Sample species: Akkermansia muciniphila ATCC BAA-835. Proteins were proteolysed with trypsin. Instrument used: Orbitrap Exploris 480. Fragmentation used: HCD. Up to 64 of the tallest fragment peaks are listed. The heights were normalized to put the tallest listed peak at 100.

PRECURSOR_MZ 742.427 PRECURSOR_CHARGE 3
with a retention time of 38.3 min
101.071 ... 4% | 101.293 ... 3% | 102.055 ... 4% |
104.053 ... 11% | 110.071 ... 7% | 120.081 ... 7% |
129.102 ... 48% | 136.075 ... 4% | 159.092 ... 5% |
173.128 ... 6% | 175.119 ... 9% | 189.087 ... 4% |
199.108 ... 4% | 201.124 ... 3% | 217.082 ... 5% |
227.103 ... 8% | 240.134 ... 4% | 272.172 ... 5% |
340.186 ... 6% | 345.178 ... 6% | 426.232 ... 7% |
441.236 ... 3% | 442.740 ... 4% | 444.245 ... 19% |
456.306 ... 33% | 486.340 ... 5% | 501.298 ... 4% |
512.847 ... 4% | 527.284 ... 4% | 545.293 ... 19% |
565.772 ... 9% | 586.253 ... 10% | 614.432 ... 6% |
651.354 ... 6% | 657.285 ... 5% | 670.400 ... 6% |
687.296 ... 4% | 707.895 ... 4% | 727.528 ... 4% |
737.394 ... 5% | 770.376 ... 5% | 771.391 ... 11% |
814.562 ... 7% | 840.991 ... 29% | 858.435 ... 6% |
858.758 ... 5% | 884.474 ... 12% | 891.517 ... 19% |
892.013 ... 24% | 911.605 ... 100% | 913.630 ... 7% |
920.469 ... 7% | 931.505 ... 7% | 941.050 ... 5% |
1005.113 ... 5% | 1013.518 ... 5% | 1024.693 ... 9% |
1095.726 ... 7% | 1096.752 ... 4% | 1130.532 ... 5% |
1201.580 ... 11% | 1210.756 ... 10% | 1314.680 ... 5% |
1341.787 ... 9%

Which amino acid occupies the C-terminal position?
Arginine, written R.

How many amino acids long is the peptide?
The peptide has 20 residues.

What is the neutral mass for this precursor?
2224.259 Da, i.e. (m/z − 1.00728) × 3.

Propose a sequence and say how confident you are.
SEKVTPEIMDALPSLKLVVR
Confidence in the match: 99%

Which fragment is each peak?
[(175.119, "y1+"), (486.340, "y4+"), (614.432, "y5+"), (727.528, "y6+"), (814.562, "y7+"), (911.605, "y8+"), (456.306, "y8++"), (1024.693, "y9+"), (512.847, "y9++"), (1095.726, "y10+"), (1210.756, "y11+"), (1341.787, "y12+"), (840.991, "y15++"), (891.517, "y16++"), (941.050, "y17++"), (670.400, "y18+++"), (217.082, "b2+"), (345.178, "b3+"), (444.245, "b4+"), (545.293, "b5+"), (771.391, "b7+"), (884.474, "b8+"), (442.740, "b8++"), (1130.532, "b10+"), (565.772, "b10++"), (1201.580, "b11+"), (426.232, "b4-H2O+"), (527.284, "b5-H2O+"), (189.087, "a2+"), (173.128, "int(VT-CO)"), (199.108, "int(TP)"), (201.124, "int(VT)"), (227.103, "int(PE)"), (340.186, "int(PEI)"), (441.236, "int(TPEI)"), (586.253, "int(PEIMD)"), (102.055, "E immonium"), (104.053, "M immonium"), (892.013, "y16++ 13C")]